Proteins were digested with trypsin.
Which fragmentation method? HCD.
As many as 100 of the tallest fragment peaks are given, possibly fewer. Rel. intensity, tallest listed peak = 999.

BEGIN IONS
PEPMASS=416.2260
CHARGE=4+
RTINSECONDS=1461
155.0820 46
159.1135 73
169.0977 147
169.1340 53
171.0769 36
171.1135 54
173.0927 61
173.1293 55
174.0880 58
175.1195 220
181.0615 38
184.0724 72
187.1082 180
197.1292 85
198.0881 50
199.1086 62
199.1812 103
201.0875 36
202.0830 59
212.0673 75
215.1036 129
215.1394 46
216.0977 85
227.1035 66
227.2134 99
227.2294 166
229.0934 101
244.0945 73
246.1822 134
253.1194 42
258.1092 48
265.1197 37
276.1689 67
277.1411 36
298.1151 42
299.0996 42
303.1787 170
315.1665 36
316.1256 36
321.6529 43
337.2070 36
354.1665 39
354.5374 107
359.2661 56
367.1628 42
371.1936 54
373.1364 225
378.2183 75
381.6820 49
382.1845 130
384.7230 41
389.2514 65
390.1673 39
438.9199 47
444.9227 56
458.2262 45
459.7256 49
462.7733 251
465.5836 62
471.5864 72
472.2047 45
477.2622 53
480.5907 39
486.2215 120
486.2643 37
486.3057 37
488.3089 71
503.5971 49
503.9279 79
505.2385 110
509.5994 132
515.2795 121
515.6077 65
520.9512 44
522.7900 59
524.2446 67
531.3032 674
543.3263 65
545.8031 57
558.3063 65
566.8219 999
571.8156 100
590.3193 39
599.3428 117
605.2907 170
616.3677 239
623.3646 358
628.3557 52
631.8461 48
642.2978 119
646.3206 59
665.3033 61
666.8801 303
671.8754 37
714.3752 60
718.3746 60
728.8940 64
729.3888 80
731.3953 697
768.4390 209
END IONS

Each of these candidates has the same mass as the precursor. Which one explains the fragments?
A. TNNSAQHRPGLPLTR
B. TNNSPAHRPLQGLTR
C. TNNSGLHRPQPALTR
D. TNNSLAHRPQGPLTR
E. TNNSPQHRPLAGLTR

Answer: D
Matched b and y ion counts: 9 for A, 8 for B, 8 for C, 17 for D and 8 for E.

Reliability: confident, 99%
Annotation:
y1 +R	175.1195
y2 +T	276.1689
y3 +L	389.2514
y4 +P	486.3057
y5 +G	543.3263
y7 +PQ	768.4390
y7++	384.7230
y8++ +R	462.7733
y9++ +H	531.3032
y9+++	354.5374
y10++ +A	566.8219
y10+++	378.2183
y11++ +L	623.3646
y12++ +S	666.8801
y12+++	444.9227
y14+++ +NN	520.9512
b2 +TN	216.0977
y9-NH3++	522.7900
y10-NH3++	558.3063
b2-H2O	198.0881
internal-NNS-H2O	298.1151
internal-NSL	315.1665
internal-NNS	316.1256